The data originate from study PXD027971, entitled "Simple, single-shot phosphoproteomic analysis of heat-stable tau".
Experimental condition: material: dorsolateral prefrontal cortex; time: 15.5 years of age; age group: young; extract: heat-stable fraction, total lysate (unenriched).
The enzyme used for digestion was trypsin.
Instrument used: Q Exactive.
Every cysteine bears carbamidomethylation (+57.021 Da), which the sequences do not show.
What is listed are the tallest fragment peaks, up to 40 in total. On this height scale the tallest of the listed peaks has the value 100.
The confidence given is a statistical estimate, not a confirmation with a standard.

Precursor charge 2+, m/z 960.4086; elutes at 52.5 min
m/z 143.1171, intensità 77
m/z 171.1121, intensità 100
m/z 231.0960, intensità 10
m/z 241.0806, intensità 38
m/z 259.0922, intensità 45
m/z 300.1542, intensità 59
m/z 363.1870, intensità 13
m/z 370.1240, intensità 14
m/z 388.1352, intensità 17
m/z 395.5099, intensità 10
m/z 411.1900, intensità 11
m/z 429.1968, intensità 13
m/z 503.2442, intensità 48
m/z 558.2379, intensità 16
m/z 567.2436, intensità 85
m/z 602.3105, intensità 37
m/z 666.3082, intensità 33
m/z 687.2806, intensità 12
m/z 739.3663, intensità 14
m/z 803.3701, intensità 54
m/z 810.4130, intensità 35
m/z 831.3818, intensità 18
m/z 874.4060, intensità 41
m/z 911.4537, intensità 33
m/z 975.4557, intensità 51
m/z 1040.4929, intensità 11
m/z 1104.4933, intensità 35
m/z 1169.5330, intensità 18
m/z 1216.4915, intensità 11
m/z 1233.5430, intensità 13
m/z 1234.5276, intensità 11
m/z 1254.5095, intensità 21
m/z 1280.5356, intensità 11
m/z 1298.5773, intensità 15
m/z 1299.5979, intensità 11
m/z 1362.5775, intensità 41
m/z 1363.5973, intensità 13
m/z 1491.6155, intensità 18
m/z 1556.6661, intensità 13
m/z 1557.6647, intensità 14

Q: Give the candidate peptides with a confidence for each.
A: AVEEEEEETAHVGM(ox)SEK
Confidence: high, 99%

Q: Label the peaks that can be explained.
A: a2 = 143.1171 | b2 = 171.1121 | internal ET = 231.0960 | internal EE-H2O = 241.0806 | internal EE = 259.0922 | b3 = 300.1542 | y3 = 363.1870 | internal EEE-H2O = 370.1240 | internal EEE = 388.1352 | b4-H2O = 411.1900 | b4 = 429.1968 | y5-CH4SO = 503.2442 | b5 = 558.2379 | y5 = 567.2436 | y6-CH4SO = 602.3105 | y6 = 666.3082 | b6 = 687.2806 | y7-CH4SO = 739.3663 | y7 = 803.3701 | y8-CH4SO = 810.4130 | y8 = 874.4060 | y9-CH4SO = 911.4537 | y9 = 975.4557 | y10-CH4SO = 1040.4929 | y10 = 1104.4933 | y11-CH4SO = 1169.5330 | y11 = 1233.5430 | b11 = 1254.5095 | y12-CH4SO = 1298.5773 | y12 = 1362.5775 | y13 = 1491.6155 | y14-CH4SO = 1556.6661 | y14-CH4SO+i = 1557.6647

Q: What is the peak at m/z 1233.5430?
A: Ion y11 is the peak at m/z 1233.5430: the last 11 residues (EETAHVGMSEK), charge 1+.

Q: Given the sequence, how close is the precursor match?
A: From the calculated m/z, 960.4124, an error of -3.9 ppm follows.

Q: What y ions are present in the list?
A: y3, y5, y6, y7, y8, y9, y10, y11, y12 and y13.